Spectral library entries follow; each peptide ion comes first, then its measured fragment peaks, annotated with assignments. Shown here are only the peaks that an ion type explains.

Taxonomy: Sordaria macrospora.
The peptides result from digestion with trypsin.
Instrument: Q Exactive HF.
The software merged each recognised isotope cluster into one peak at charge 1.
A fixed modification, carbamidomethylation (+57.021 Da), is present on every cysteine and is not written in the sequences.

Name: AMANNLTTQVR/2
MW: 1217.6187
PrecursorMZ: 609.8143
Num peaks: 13
86.097 530 immonium L/I
87.057 122 immonium N
104.053 165 immonium M
175.091 999 a2
175.120 506 y1
186.090 110 int AN
203.085 532 b2
503.296 177 y4
604.346 743 y5
717.427 202 y6
831.475 150 y7
945.503 144 y8
1016.547 153 y9
Certainty: firm, 99%

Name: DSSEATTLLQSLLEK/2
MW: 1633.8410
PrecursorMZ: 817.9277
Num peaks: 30
129.102 312 y1-H2O
130.087 337 y1-NH3
147.113 455 y1
175.072 433 a2
185.056 297 b2-H2O
189.087 172 int SE-CO
199.072 502 int SE-H2O
201.087 93 int EA
201.123 90 int SL
203.067 427 b2
217.083 600 int SE
258.146 310 y2-H2O
270.109 265 int SEA-H2O
272.087 802 b3-H2O
276.155 354 y2
288.119 512 int SEA
290.098 94 b3
329.183 89 int LQS
389.242 469 y3
401.130 291 b4-H2O
502.325 216 y4
589.359 564 y5
674.262 88 b7-H2O
700.387 243 y6-NH3
717.417 412 y6
830.499 999 y7
943.577 553 y8
1044.633 485 y9
1145.676 697 y10
1216.713 269 y11
Certainty: firm, 99%